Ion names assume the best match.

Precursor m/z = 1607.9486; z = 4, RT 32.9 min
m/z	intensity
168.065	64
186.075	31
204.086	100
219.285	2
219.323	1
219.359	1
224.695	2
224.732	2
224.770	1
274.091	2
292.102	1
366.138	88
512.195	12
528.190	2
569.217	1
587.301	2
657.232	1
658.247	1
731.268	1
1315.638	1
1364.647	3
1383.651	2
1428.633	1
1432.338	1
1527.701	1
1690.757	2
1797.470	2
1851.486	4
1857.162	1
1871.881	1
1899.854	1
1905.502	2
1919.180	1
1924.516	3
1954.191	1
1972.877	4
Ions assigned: none
Call: unknown

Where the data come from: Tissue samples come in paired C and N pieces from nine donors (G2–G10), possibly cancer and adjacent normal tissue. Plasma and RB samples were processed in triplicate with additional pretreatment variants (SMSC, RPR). Proteins were proteolysed with trypsin. The technique used to fragment the peptides was HCD.